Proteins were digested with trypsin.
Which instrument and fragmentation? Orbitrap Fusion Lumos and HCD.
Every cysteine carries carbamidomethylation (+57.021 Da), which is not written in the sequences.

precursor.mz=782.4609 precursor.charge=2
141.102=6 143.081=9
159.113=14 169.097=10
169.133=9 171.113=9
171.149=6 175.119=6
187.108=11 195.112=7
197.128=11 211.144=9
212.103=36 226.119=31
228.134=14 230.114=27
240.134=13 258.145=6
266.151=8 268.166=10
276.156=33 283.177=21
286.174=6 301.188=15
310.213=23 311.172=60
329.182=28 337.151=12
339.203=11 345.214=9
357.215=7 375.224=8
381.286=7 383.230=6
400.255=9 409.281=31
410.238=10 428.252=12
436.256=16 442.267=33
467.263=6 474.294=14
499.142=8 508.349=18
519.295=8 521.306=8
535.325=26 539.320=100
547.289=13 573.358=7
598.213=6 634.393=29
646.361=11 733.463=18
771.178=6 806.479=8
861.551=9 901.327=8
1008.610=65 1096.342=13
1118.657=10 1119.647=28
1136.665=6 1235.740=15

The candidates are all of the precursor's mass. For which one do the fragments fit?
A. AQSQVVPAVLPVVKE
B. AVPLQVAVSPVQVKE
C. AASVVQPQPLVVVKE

C
The b and y ions that match come to 3 for A, 4 for B and 11 for C.

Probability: 99%
Fragment ions: y9 = 1008.610 | b4-H2O = 311.172 | b3-H2O = 212.103 | y2 = 276.156 | internal PLVV = 409.281 | internal PQPLVV = 634.393 | b4 = 329.182 | y10-NH3 = 1119.647 | b3 = 230.114 | internal PQPLV = 535.325 | internal PLV = 310.213 | internal PLVVV = 508.349 | internal PQPL = 436.256 | a4 = 301.188 | y11 = 1235.740 | y4 = 474.294 | b5 = 428.252 | internal QPL = 339.203 | y10-H2O = 1118.657 | b5-H2O = 410.238 | internal SVV-H2O = 268.166 | b2 = 143.081 | a5 = 400.255 | y3 = 375.224 | y5 = 573.358 | y3-H2O = 357.215 | y2-H2O = 258.145 | internal SVV = 286.174 | y10 = 1136.665